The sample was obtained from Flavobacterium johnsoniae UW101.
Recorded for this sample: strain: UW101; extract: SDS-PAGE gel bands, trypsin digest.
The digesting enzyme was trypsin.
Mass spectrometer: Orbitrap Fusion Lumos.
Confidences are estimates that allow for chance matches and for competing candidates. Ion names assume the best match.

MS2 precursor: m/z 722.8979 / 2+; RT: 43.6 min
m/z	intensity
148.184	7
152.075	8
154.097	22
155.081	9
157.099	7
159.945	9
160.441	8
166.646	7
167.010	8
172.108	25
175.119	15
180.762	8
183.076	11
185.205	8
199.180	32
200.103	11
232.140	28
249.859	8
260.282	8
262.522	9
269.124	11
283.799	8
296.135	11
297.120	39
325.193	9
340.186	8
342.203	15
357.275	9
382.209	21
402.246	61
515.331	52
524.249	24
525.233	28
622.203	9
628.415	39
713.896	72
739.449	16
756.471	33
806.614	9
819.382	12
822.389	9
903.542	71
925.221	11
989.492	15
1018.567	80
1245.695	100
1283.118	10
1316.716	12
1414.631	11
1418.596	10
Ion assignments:
- 175.119: y1 +R
- 232.140: y2 +G
- 402.246: y4 +GI
- 515.331: y5 +L
- 628.415: y6 +L
- 756.471: y7 +Q
- 903.542: y8 +F
- 1018.567: y9 +D
- 1245.695: y12 +GGL
- 200.103: b2 +QA
- 739.449: y7-NH3
- 183.076: b2-NH3
- 296.135: b4-H2O
- 297.120: b4-NH3
- 524.249: b6-H2O
- 525.233: b6-NH3
- 172.108: a2
- 713.896: precursor-H2O++
Assignment: QAGGLDFQLLGIGR
Confidence: 0.99
Modified residues: none
Formula: C64H105N19O19
Precursor mass error: -1.5 ppm
Cleavages seen: 9 of 13
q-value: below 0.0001
Source protein: Glucosamine-6-phosphate deaminase (nagB, A5FB65)
Protein positions: 178-191
Protein's organism: Flavobacterium johnsoniae
Neutral mass: 1443.781 Da
Residues whose order the peaks leave open: Q1-A2, G3-L5, G11-I12